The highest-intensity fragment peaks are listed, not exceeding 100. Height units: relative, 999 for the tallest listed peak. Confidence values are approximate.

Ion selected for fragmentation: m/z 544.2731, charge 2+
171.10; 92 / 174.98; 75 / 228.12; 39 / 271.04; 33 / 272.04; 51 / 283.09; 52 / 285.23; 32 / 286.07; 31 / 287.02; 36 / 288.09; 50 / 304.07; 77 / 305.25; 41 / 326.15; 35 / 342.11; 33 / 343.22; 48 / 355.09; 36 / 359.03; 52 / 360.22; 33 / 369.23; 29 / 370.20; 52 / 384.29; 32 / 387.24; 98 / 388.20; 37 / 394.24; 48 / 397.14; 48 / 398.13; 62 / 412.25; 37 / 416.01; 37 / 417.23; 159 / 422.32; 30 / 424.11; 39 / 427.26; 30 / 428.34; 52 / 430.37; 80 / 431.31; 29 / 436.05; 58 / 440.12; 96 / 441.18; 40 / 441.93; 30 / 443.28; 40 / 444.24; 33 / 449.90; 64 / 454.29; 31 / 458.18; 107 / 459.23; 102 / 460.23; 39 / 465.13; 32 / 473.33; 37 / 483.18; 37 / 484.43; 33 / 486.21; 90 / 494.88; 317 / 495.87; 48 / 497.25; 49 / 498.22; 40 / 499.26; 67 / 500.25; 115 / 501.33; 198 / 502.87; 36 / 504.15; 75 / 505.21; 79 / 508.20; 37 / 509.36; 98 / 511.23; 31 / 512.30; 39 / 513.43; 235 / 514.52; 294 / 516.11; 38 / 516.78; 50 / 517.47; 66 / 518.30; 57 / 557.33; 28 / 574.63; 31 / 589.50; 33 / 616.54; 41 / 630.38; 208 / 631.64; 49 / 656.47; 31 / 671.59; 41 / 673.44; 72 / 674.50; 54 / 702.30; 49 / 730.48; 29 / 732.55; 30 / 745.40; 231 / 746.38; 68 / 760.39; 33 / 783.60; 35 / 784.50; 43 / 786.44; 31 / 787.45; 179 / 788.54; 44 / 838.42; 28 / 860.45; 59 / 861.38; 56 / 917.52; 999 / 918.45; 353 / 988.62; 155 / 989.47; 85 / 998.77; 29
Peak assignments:
- y2+ +ER, 304.07
- y3+ +L, 417.23
- y5+ +VN, 630.38
- y6+ +D, 745.40
- y7+ +D, 860.45
- y8+ +G, 917.52
- y9+ +A, 988.62
- y9++, 494.88
- b2+ +VA, 171.10
- b3+ +G, 228.12
- b4+ +D, 343.22
- b5+ +D, 458.18
- b6+ +V, 557.33
- b5-H2O+, 440.12
- y6+ isotope, 746.38
- y8+ isotope, 918.45
- y9+ isotope, 989.47
Plausible peptides:
#1 VAGDDVNLER [0.99]
Mods: none; Calculated monoisotopic mass: 1086.5306 Da; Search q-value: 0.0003; Observed mass: 1086.532 Da; Order taken from the database: E9-R10

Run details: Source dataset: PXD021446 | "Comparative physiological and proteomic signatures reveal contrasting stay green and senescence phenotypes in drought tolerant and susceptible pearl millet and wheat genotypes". Organisms in this study: Triticum aestivum and [Pennisetum] glaucum subsp. monodii. The sample: extract: total protein, SDS-PAGE pre-fractionated, in-gel tryptic digest. Digested with trypsin. The fragmentation method was CID, and the measurements were made on LTQ Orbitrap Elite. The fragment scans are low resolution (about ±0.5 m/z).